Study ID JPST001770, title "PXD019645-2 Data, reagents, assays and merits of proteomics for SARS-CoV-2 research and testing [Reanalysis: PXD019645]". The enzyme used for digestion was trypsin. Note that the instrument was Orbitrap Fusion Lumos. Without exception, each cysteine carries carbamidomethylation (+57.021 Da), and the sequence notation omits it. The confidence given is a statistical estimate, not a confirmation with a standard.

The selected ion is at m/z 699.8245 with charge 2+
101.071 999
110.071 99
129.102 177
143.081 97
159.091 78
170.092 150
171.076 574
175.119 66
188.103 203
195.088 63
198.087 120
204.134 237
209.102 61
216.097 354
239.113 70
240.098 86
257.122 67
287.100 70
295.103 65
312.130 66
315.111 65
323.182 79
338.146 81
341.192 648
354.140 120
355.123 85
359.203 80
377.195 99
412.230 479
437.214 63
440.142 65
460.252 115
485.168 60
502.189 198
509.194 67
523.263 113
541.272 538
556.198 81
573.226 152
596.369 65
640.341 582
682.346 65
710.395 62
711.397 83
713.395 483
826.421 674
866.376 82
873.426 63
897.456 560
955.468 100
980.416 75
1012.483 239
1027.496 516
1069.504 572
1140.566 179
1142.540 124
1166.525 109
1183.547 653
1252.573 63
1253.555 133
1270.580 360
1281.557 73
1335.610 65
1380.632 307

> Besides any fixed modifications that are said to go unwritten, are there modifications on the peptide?
None.

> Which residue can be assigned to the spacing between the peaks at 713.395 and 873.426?
The peaks are 160.031 apart, matching cysteine (C) with carbamidomethylation with residue mass 160.031.

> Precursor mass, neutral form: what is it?
1397.634 Da, where the mass equals 2 times (m/z − 1.00728).

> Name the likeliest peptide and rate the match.
QQDPGCPGVTPSR, probability 99%

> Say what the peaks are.
a1 = 101.07 | y1 = 175.12 | b2-H2O = 239.11 | b2-NH3 = 240.10 | b2 = 257.12 | internal PGC = 315.11 | y3-H2O = 341.19 | b3-H2O = 354.14 | b3-NH3 = 355.12 | y3 = 359.20 | y8²⁺ = 437.21 | y4 = 460.25 | b5-NH3 = 509.19 | y7 = 713.40 | y8 = 873.43 | y10 = 1027.50 | y12-H2O = 1252.57 | y12-NH3 = 1253.56 | y12 = 1270.58

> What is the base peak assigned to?
At m/z 101.071 the ion is a1, which denotes the first residue (Q), charge 1+, minus CO.

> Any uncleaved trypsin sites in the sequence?
The peptide contains none.

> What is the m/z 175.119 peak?
Ion: y1. m/z: 175.119. Corresponds to the last residue (R), charge 1+.